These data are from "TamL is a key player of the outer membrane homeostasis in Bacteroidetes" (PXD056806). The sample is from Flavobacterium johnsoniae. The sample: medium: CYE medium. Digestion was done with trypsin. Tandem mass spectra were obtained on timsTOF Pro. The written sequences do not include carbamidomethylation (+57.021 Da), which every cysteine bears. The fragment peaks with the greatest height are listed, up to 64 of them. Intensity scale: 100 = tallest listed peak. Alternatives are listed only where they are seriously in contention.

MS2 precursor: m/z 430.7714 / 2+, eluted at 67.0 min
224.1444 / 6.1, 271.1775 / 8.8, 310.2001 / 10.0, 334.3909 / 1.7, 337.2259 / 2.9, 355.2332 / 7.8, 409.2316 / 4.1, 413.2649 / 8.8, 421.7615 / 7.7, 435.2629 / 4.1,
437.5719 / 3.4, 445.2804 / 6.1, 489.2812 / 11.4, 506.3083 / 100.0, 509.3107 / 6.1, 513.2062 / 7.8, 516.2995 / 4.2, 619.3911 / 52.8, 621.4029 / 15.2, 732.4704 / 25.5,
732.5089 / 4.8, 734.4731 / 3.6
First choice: QLIAFLR
Confidence: 0.98
Not ruled out: none in contention
Mods: none
Formula: C41H69N11O9
Mass error: +0.3 ppm
Backbone bonds with an ion: 4 of 6
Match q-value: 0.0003
Measured neutral mass: 859.528 Da
Stretches of unproven order: F5-R7
Peak labels:
224.1444 / 6.1 none, 271.1775 / 8.8 y2-NH3, 310.2001 / 10.0 y5^2, 334.3909 / 1.7 none, 337.2259 / 2.9 b3-H2O, 355.2332 / 7.8 b3, 409.2316 / 4.1 none, 413.2649 / 8.8 none, 421.7615 / 7.7 parent-H2O^2, 435.2629 / 4.1 y3,
437.5719 / 3.4 none, 445.2804 / 6.1 internal LIAF, 489.2812 / 11.4 y4-NH3, 506.3083 / 100.0 y4, 509.3107 / 6.1 none, 513.2062 / 7.8 none, 516.2995 / 4.2 none, 619.3911 / 52.8 y5, 621.4029 / 15.2 none, 732.4704 / 25.5 y6,
732.5089 / 4.8 none, 734.4731 / 3.6 none